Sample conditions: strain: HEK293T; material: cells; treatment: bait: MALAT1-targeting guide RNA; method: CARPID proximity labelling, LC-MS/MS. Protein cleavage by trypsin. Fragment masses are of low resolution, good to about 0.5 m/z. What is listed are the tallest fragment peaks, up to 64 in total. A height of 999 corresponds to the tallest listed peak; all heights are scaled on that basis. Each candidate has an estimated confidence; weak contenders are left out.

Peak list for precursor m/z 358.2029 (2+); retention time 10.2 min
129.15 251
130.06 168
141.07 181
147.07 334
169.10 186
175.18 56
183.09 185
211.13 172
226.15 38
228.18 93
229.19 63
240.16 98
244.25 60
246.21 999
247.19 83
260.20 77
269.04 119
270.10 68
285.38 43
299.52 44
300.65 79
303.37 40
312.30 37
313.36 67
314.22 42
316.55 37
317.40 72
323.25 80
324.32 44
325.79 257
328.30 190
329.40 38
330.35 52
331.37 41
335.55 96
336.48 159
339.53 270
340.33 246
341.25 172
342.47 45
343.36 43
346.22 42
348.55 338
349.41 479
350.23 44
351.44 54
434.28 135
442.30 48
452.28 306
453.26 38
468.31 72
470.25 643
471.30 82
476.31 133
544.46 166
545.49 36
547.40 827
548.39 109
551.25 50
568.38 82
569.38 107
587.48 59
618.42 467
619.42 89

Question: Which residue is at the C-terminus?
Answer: Lysine (K)

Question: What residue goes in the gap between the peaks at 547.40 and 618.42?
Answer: The gap is 71.02, which matches alanine (A), residue mass 71.04.

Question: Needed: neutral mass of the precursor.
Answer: From (m/z − 1.00728) × 2 we get 714.391 Da.

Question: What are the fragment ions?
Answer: 147.07 y(1); 246.21 y(2); 476.31 y(4); 547.40 y(5); 618.42 y(6); 169.10 b(2); 240.16 b(3); 470.25 b(5); 569.38 b(6); 129.15 y(1)-H2O; 228.18 y(2)-H2O; 323.25 b(4)-H2O; 452.28 b(5)-H2O; 551.25 b(6)-H2O; 141.07 a(2); 442.30 a(5); 349.41 p-H2O(2+); 453.26 b(5)-H2O+i; 471.30 b(5)+i; 548.39 y(5)+i; 619.42 y(6)+i

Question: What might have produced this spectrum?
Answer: PAATEVK
Confidence in the match: near certain

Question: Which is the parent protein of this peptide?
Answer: PC4 and SFRS1-interacting protein (PSIP1, O75475), residues 183 to 189.